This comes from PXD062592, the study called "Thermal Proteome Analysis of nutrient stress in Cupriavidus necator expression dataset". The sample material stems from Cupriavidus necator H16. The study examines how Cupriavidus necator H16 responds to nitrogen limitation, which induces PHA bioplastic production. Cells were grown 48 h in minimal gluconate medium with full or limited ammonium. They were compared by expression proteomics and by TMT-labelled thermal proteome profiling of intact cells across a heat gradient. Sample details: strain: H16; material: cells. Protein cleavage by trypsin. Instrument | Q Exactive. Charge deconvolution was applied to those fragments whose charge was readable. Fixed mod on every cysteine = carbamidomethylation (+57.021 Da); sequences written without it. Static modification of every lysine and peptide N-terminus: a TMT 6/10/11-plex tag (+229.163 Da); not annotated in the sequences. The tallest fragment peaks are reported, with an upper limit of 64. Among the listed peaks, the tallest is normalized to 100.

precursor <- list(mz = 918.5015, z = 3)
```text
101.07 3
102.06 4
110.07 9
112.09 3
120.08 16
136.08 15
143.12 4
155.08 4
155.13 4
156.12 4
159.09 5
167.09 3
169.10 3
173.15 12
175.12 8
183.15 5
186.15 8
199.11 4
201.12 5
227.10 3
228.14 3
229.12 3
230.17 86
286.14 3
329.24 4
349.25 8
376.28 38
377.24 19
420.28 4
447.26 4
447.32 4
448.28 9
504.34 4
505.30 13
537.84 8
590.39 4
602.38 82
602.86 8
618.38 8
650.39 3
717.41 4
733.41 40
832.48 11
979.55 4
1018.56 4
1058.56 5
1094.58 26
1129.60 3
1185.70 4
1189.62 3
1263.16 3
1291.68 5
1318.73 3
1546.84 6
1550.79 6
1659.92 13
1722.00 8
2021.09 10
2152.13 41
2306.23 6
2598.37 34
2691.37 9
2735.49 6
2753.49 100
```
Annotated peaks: 376.28 y(1), 602.38 y(3), 717.41 y(4), 537.84 y(5) 2+, 1318.73 y(7), 1546.84 y(9), 1659.92 y(10), 2021.09 y(13), 2306.23 y(16), 377.24 b(1), 448.28 b(2), 505.30 b(3), 618.38 b(4), 733.41 b(5), 832.48 b(6), 979.55 b(7), 1094.58 b(8), 1550.79 b(12), 2152.13 b(15), 1189.62 b(17) 2+, 1185.70 y(6)-H2O, 349.25 a(1), 420.28 a(2), 590.39 a(4), 2753.49 precursor, 199.11 int PE-CO, 201.12 int ID-CO, 227.10 int PE, 229.12 int ID, 286.14 int GID, 102.06 Imm-E, 120.08 Imm-F, 230.17 cleaved tag
Peptide matches:
1. FAGIDVFDIEVDEKDPEK 0.99
Monoisotopic mass: 2752.4780 Da
Share of listed intensity explained: 75%
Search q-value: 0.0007
From protein: Malic enzyme (NAD-binding) (maeA, Q0K6Z3)
Protein positions: 117-134
Taxon: Cupriavidus necator